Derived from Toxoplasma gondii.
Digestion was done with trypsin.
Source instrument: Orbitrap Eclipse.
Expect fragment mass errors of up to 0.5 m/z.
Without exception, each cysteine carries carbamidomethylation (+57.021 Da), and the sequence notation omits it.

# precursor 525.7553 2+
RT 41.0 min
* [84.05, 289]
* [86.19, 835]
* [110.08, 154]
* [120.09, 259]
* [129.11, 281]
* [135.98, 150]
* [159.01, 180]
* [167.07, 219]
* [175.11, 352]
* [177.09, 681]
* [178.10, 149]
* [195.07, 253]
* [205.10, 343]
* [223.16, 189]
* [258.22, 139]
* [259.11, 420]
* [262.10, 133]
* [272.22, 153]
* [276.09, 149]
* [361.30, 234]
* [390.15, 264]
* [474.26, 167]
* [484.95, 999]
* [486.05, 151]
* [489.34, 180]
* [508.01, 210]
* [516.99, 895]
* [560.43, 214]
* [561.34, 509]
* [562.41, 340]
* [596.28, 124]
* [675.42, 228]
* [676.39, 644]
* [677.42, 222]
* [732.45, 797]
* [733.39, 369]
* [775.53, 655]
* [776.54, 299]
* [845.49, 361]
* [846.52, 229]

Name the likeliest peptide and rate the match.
{"QM(ox)VDSLWR": 0.99}

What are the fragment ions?
175.11 -> y1 | 361.30 -> y2 | 474.26 -> y3 | 561.34 -> y4 | 676.39 -> y5 | 775.53 -> y6 | 276.09 -> b2 | 258.22 -> b2-H2O | 259.11 -> b2-NH3 | 516.99 -> parent-H2O 2+ | 86.19 -> imm(L/I) | 159.01 -> imm(W) | 677.42 -> y5 isotope | 776.54 -> y6 isotope

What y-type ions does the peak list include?
y1, y2, y3, y4, y5 and y6.

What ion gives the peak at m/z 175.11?
m/z: 175.11 | Ion: y1 | Description: the last residue (R), charge 1+